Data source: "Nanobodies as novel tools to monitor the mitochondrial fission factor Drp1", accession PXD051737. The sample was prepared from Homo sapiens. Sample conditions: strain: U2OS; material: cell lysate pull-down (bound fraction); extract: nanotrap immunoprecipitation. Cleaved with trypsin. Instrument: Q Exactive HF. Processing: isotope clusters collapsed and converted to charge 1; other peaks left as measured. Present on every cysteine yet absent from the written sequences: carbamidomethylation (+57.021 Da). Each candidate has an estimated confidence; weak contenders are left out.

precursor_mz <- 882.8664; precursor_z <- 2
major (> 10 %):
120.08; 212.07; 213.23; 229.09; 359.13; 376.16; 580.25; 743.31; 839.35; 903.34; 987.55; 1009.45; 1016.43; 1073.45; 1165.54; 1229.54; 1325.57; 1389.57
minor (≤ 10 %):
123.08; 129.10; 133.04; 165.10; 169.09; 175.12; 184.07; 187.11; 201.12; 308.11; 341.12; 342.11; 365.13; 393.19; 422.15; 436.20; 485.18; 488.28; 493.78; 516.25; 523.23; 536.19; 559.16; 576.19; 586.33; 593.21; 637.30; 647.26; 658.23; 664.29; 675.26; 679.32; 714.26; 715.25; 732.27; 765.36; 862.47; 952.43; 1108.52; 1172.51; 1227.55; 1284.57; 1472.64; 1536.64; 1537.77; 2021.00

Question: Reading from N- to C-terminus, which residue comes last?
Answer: R, that is, arginine.

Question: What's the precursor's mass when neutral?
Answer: Computed: 1763.718 Da. Method: (m/z − 1.00728) × 2.

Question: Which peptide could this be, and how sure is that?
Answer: NNFCGVGICYGSM[Oxidation]NR (99%)

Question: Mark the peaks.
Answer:
1073.45: y9
903.34: y7
1009.45: y9-64
229.09: b2
376.16: b3
1229.54: y11
1165.54: y11-64
839.35: y7-64
1325.57: y12-64
120.08: immonium F
1389.57: y12
580.25: y5
743.31: y6
359.13: b3-17
212.07: b2-17
1016.43: y8
175.12: y1
675.26: b6-17
1172.51: y10
365.13: FCG internal
1536.64: y13
576.19: b5-17
1108.52: y10-64
952.43: y8-64
436.20: y3
679.32: y6-64
133.04: immonium C(cam)
308.11: FC internal
516.25: y5-64
732.27: b7-17
422.15: NFC internal
536.19: b4
523.23: y4
593.21: b5
1472.64: y13-64

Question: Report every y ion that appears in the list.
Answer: y1, y3, y4, y5, y6, y7, y8, y9, y10, y11, y12 and y13.

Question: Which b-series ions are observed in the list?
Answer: b2, b3, b4 and b5.

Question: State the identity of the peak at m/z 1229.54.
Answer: The ion y11 gives the peak at m/z 1229.54; it corresponds to the last 11 residues (GVGICYGSMNR), charge 1+.

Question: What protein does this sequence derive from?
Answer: E3 ubiquitin/ISG15 ligase TRIM25 (TRIM25, Q14258), residues 521 to 535.